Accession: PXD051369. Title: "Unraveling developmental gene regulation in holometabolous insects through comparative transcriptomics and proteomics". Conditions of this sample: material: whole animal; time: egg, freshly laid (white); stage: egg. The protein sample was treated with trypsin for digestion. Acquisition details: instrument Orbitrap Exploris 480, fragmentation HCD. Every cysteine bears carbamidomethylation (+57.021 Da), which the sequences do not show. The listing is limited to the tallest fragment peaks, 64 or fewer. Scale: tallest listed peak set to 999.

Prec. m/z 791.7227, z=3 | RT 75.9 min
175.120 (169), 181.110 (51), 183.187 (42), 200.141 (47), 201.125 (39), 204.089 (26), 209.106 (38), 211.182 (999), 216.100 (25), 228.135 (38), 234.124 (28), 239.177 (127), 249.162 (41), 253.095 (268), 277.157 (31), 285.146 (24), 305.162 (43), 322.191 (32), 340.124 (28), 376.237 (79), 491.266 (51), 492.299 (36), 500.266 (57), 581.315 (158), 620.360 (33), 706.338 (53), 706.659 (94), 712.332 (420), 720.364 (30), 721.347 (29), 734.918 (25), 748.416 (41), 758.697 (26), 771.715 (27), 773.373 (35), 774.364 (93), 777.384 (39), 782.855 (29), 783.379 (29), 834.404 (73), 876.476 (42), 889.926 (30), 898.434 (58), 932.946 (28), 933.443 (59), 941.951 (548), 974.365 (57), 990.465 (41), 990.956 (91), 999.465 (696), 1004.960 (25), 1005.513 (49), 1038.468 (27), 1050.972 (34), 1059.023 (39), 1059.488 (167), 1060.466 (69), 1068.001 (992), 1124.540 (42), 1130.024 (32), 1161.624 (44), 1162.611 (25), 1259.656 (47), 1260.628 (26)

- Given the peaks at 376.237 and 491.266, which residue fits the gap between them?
  gap=115.029; residue=aspartate (D); residue mass=115.027

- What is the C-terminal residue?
  The residue is arginine (R).

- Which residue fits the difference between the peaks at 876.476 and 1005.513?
  Delta = 129.037; match: glutamate (E) (residue mass 129.043).

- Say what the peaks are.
  211.182 -> a2 | 1068.001 -> y17++ | 999.465 -> y16++ | 941.951 -> y15++ | 712.332 -> y17+++ | 253.095 -> HD internal | 175.120 -> y1 | 1059.488 -> y17-NH3++ | 581.315 -> y9++ | 239.177 -> b2 | 990.956 -> y16-NH3++ | 376.237 -> b3 | 834.404 -> y13++ | 933.443 -> y15-NH3++ | 898.434 -> y14++ | 491.266 -> b4 | 1005.513 -> y8 | 1161.624 -> y9 | 305.162 -> y2-NH3 | 1124.540 -> y18++ | 876.476 -> y7 | 990.465 -> y16-H2O++ | 748.416 -> y6 | 777.384 -> y12++ | 492.299 -> y4 | 620.360 -> y5 | 322.191 -> y2 | 720.364 -> y11++ | 889.926 -> y14-NH3++ | 932.946 -> y15-H2O++ | 216.100 -> SQ internal

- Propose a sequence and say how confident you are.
  * [+26.0157]-VIHDSQNNYDREQQQGLFR [85%]